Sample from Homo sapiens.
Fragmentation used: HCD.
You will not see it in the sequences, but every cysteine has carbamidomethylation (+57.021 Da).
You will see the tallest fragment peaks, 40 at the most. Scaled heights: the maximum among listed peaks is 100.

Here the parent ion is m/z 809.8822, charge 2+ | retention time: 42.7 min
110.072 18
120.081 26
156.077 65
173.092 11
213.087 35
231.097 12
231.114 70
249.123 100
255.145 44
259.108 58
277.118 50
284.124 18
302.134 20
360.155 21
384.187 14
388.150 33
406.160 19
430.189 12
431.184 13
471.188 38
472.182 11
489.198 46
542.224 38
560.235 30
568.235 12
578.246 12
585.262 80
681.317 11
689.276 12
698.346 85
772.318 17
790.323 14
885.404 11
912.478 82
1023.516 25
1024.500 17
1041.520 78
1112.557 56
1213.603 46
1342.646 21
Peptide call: EFETAETLLNSEVH, 99%
Monoisotopic mass: 1617.7522 Da; Precursor mass error: -1.5 ppm; Matched intensity: 83%; Backbone bonds with an ion: 10 of 13
Matched peaks: imm H at 110.07; imm F at 120.08; y_1 at 156.08; int. TA at 173.09; int. ET-H2O at 213.09; int. ET at 231.10; a_2 at 249.12; y_2 at 255.15; b_2-H2O at 259.11; b_2 at 277.12; int. ETA-H2O at 284.12; int. ETA at 302.13; y_3 at 384.19; b_3-H2O at 388.15; b_3 at 406.16; b_4-H2O at 489.20; b_5-H2O at 560.24; y_5-NH3 at 568.24; b_5 at 578.25; y_5 at 585.26; y_6-NH3 at 681.32; b_6-H2O at 689.28; y_6 at 698.35; b_7-H2O at 790.32; y_8 at 912.48; y_9-H2O at 1023.52; y_9-NH3 at 1024.50; y_9 at 1041.52; y_10 at 1112.56; y_11 at 1213.60; y_12 at 1342.65